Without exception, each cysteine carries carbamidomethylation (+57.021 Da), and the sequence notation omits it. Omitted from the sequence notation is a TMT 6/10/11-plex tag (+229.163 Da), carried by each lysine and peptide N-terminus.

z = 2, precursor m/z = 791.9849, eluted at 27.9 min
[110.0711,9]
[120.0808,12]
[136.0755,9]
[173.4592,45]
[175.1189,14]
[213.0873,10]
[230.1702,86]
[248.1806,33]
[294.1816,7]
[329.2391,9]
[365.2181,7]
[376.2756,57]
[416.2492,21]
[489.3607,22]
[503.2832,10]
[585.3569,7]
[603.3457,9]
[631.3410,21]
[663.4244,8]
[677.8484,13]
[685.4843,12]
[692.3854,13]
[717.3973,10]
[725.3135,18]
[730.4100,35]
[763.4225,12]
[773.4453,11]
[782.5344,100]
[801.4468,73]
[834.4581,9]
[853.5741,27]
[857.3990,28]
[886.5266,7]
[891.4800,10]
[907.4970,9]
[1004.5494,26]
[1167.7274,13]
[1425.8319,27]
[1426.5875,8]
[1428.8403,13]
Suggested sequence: WSQVAPPVLK
Certainty: highly likely, 90%
PTMs: only the fixed ones
Chemical formula: C70[13C]8H125N15[15N]2O17
Calculated mass: 1581.9648 Da
Mass error: -6.1 ppm
Intensity explained: 57%
Protein: ER membrane protein complex subunit 1 (EMC1, Q8N766)
Residues: 611-620
Order not fixed by the main ion series: P7-V8
Peak identities: [(376.2756, "y1+"), (489.3607, "y2+"), (685.4843, "y4+"), (782.5344, "y5+"), (853.5741, "y6+"), (1167.7274, "y9+"), (416.2492, "b1+"), (503.2832, "b2+"), (631.3410, "b3+"), (730.4100, "b4+"), (801.4468, "b5+"), (603.3457, "a3+"), (294.1816, "internal-PPV"), (365.2181, "internal-VAPP"), (230.1702, "intact tag")]

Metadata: The sample comes from Homo sapiens. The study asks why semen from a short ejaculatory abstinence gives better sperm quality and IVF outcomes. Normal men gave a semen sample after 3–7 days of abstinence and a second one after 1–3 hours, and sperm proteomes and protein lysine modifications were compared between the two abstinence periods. Experimental condition: material: sperm from semen; clinical group: normal. The enzyme used for digestion was trypsin. Instrument and fragmentation method: Orbitrap Fusion, HCD.